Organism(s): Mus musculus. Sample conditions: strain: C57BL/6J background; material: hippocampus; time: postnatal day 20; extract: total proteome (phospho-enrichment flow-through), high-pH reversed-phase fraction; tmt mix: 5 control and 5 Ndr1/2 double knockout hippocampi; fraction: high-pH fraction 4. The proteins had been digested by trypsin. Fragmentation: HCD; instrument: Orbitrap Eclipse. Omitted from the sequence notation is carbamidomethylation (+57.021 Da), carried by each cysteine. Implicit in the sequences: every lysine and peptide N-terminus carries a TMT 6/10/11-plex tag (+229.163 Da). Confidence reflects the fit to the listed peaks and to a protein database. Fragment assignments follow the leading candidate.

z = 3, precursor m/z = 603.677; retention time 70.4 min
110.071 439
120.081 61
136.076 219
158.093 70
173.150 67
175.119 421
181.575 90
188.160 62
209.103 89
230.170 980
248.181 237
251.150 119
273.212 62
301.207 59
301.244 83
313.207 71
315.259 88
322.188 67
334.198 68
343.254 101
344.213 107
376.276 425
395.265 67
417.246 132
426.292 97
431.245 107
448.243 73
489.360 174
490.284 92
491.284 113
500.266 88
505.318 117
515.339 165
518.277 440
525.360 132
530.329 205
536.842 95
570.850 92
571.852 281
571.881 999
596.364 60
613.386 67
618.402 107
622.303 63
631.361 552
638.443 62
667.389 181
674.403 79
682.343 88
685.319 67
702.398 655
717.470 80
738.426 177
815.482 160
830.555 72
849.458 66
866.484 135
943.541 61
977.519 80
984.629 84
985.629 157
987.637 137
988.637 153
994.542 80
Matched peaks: {"110.071": "H immonium", "158.093": "y(1)-NH3+", "175.119": "y(1)+", "230.170": "intact tag", "322.188": "internal-AHL", "334.198": "y(5)++", "344.213": "b(1)+", "417.246": "y(3)+", "431.245": "b(2)+", "490.284": "a(3)+", "500.266": "b(3)-H2O+", "518.277": "b(3)+", "530.329": "y(4)+", "631.361": "b(4)+", "667.389": "y(5)+", "674.403": "a(5)+", "702.398": "b(5)+", "738.426": "y(6)+", "815.482": "b(6)+", "849.458": "y(7)-NH3+", "866.484": "y(7)+", "943.541": "b(7)+", "977.519": "y(8)-NH3+", "994.542": "y(8)+"}
Putative peptide: NSSLALQQAHLLER
Certainty: 0.99
Formula: C75[13C]4H134N23[15N]O24 | Calculated monoisotopic mass: 1808.0107 Da | Share of listed intensity explained: 50% | Bonds covered: 12 of 13 | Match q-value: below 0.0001 | Protein's organism: Mus musculus | Measured neutral mass: 1808.009 Da